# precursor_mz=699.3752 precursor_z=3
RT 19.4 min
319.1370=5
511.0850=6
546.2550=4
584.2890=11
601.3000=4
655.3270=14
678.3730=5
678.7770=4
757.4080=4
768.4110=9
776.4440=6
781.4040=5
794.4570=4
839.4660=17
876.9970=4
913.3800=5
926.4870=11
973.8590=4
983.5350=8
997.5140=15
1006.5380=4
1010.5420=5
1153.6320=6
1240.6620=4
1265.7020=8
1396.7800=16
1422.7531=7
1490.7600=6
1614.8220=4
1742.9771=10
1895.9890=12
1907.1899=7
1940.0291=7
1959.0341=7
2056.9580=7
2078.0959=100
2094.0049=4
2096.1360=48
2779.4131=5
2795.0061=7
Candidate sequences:
#1 QAAFQKVVAGVASALAHKYH | 99%
Chemical formula: C96H150N28O25; Backbone bonds with an ion: 10 of 19; Observed mass: 2095.104 Da; Order not fixed by the main ion series: Q1-Q5, V7-A9, G10-V11, H17-K18, Y19-H20
Interpreted peaks: 319.1370 = y2, 546.2550 = b5, 584.2890 = y4, 655.3270 = y5, 768.4110 = y6, 839.4660 = y7, 926.4870 = y8, 983.5350 = b10-NH3, 997.5140 = y9, 1153.6320 = y11, 1240.6620 = b13-NH3, 1422.7531 = y14, 2096.1360 = parent

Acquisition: This sample is of Rattus norvegicus origin. Conditions of this sample: material: striatal slice releasate; extract: C18 microbead capture. Which protease was used? None; the peptides were measured undigested. MS/MS acquired on timsTOF Pro 2.